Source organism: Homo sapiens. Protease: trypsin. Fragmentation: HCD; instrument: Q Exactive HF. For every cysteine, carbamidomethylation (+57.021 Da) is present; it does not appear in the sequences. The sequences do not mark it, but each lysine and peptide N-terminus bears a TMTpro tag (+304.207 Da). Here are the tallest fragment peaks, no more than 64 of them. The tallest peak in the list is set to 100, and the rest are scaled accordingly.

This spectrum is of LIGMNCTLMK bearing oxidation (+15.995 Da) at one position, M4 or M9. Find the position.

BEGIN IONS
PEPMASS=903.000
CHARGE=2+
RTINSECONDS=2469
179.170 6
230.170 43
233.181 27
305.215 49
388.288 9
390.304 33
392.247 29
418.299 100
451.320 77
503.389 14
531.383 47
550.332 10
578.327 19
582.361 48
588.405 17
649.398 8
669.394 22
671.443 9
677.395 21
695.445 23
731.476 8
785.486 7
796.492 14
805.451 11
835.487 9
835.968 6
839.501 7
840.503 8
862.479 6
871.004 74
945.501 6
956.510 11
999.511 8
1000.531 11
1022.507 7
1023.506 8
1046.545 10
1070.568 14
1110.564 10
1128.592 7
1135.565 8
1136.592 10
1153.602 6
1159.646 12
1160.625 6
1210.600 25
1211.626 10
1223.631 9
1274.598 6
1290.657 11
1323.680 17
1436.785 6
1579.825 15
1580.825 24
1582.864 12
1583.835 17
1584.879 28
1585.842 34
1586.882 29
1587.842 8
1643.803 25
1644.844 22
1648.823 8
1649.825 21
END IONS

The fragment evidence, y2 at 582.361, y3 at 695.445 and y6 at 1070.568, agrees with M4 but not with M9. Site assignment: M4 (LIGM(ox)NCTLMK).

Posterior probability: 0.99
Assigned peaks:
| m/z | ion |
|---|---|
| 305.22 | intact tag |
| 390.30 | a1 |
| 418.30 | b1 |
| 451.32 | y1 |
| 503.39 | a2 |
| 531.38 | b2 |
| 582.36 | y2 |
| 588.41 | b3 |
| 671.44 | b4-CH4SO |
| 695.45 | y3 |
| 785.49 | b5-CH4SO |
| 796.49 | y4 |
| 871.00 | prec-CH4SO²⁺ |
| 1070.57 | y6 |
| 1110.56 | b7 |
| 1153.60 | y7-CH4SO |
| 1159.65 | b8-CH4SO |